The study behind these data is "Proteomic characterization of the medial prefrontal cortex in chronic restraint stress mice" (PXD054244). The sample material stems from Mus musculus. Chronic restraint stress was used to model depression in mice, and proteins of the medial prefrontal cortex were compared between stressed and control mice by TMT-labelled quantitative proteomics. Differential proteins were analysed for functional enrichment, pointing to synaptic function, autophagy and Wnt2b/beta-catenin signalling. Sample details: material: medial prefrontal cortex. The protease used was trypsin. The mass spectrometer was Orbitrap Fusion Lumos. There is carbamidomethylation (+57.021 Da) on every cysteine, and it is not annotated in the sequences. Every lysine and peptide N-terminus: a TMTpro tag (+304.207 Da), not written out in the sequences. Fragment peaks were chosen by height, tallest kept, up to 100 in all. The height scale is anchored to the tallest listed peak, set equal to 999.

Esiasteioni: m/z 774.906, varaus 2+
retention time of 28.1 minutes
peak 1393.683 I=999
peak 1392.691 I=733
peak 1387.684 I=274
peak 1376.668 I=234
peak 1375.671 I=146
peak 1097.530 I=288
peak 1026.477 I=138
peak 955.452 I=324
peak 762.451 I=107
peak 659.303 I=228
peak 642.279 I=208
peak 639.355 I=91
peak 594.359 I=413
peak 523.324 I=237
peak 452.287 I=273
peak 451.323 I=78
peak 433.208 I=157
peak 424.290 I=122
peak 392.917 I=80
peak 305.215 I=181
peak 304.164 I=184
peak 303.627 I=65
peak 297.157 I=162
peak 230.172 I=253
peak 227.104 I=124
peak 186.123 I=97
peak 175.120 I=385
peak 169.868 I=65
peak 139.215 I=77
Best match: FAAPAQPEEER
Confidence in the match: 99%
Formula: C62[13C]7H106N16[15N]2O22
Backbone bonds with an ion: 8 of 10
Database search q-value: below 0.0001
Species: Mus musculus
Annotated peaks: 175.120 is y1 | 304.164 is y2 | 433.208 is y3 | 659.303 is y5 | 955.452 is y8 | 1026.477 is y9 | 1097.530 is y10 | 452.287 is b1 | 523.324 is b2 | 594.359 is b3 | 762.451 is b5 | 642.279 is y5-NH3 | 424.290 is a1 | 227.104 is internal-PE | 297.157 is internal-PAQ | 305.215 is intact tag